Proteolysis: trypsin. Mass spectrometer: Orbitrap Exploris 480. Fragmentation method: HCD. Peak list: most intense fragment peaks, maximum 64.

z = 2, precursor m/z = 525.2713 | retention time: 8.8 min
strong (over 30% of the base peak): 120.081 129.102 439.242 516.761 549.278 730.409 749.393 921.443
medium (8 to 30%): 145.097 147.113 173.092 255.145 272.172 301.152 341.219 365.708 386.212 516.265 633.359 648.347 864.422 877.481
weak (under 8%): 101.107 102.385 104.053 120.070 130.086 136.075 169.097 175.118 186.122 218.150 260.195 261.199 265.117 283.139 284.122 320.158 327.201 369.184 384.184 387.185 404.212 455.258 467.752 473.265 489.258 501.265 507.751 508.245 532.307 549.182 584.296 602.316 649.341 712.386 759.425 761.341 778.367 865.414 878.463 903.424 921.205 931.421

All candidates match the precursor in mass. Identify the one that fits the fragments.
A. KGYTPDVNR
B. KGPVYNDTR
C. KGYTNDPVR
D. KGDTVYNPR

Option D, KGDTVYNPR.

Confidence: very strong, 99%
Peaks accounted for: 175.118 -> y1 | 272.172 -> y2 | 386.212 -> y3 | 549.278 -> y4 | 648.347 -> y5 | 749.393 -> y6 | 864.422 -> y7 | 921.443 -> y8 | 186.122 -> b2 | 301.152 -> b3 | 501.265 -> b5 | 778.367 -> b7 | 255.145 -> y2-NH3 | 369.184 -> y3-NH3 | 903.424 -> y8-H2O | 169.097 -> b2-NH3 | 283.139 -> b3-H2O | 284.122 -> b3-NH3 | 384.184 -> b4-H2O | 761.341 -> b7-NH3 | 101.107 -> a1 | 516.265 -> precursor-H2O^2 | 516.761 -> precursor-NH3^2 | 136.075 -> imm Y
Probable co-eluting peptide: TAFPTKQEK/2 at m/z 525.29, with 147.113 -> y1 | 173.092 -> b2 | 320.158 -> b3 | 404.212 -> y3 | 532.307 -> y4 | 633.359 -> y5 | 730.409 -> y6 | 877.481 -> y7